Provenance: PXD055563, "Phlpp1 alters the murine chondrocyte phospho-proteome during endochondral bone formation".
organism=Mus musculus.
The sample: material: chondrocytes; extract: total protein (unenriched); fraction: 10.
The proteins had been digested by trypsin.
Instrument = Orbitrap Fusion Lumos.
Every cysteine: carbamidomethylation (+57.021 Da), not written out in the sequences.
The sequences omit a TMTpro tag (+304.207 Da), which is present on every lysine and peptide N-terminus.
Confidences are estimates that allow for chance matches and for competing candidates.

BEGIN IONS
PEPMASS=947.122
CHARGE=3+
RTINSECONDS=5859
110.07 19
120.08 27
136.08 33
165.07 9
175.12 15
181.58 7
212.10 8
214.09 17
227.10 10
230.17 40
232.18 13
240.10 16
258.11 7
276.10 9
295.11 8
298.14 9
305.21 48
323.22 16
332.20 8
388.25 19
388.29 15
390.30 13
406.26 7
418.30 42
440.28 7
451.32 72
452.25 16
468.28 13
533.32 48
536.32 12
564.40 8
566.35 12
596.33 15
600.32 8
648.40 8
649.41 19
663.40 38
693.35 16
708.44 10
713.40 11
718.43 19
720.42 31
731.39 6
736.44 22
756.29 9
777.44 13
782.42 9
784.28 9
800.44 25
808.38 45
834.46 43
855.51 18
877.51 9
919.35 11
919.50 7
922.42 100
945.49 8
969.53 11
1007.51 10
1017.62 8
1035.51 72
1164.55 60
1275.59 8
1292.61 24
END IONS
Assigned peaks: y1 +K 451.32, y2 +D 566.35, y3 +P 663.40, y3^2 332.20, y4 +G 720.42, y5 +G 777.44, y6 +G 834.46, b1 +I 418.30, b2 +D 533.32, b3 +C 693.35, b4 +D 808.38, b5 +N 922.42, b6 +L 1035.51, b7 +E 1164.55, b8 +Q 1292.61, y7-17 945.49, b8-17 1275.59, a1 390.30, a6 1007.51, int(GGP) 212.10, int(EQ-18) 240.10, int(EQ) 258.11, int(M[+15.9949]Q) 276.10, int(FM[+15.9949]) 295.11, F immonium 120.08, Y immonium 136.08, intact tag 305.21
Rank 1: IDCDNLEQYFM[+15.9949]QQGGGPDK [high]
Modified residues: oxidation on M11 | Calculated mass: 2838.3450 Da | Matched intensity: 63% | Cleavages seen: 14 of 18 | Protein's organism: Mus musculus | Observed mass: 2838.344 Da | Order not fixed by the main ion series: Y9-Q13